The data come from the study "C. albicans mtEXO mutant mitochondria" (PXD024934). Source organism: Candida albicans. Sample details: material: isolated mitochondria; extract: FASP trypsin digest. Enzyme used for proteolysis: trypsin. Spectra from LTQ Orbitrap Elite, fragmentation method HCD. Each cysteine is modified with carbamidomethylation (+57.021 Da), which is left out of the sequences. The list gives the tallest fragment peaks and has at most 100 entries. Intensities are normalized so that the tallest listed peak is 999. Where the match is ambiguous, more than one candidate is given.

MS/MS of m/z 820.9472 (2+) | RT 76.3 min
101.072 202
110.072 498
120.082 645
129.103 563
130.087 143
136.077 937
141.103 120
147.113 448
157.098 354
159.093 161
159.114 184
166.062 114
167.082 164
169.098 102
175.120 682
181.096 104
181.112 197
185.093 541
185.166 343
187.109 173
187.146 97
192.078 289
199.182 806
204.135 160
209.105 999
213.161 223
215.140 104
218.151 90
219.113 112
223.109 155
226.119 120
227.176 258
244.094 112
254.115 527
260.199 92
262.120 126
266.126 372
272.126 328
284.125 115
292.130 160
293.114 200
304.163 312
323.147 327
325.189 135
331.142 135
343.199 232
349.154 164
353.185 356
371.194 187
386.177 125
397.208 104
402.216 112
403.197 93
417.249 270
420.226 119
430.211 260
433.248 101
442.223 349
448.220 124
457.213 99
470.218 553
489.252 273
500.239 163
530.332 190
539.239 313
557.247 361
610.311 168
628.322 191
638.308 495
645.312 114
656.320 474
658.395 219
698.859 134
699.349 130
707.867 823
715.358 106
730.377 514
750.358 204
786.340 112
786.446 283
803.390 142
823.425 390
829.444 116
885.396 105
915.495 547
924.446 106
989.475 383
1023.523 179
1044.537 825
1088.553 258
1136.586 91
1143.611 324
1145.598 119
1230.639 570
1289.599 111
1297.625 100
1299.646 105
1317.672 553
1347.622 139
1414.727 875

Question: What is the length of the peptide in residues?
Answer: The peptide has 14 residues.

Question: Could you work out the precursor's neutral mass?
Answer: Result 1639.880 Da; calc: (m/z − 1.00728) × 2.

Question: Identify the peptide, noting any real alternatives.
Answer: IIPSSVEEQQIIER 99%

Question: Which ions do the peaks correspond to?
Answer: 175.120 (y1) | 304.163 (y2) | 417.249 (y3) | 530.332 (y4) | 658.395 (y5) | 786.446 (y6) | 915.495 (y7) | 1044.537 (y8) | 1143.611 (y9) | 1230.639 (y10) | 1317.672 (y11) | 1414.727 (y12) | 707.867 (y12++) | 227.176 (b2) | 698.859 (y12-H2O++) | 699.349 (y12-NH3++) | 199.182 (a2) | 254.115 (internal PSS-H2O) | 272.126 (internal PSS) | 371.194 (internal PSSV) | 500.239 (internal PSSVE) | 101.072 (Imm-Q)

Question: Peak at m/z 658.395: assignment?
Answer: That peak, m/z 658.395, is y5: the last 5 residues (QIIER), charge 1+.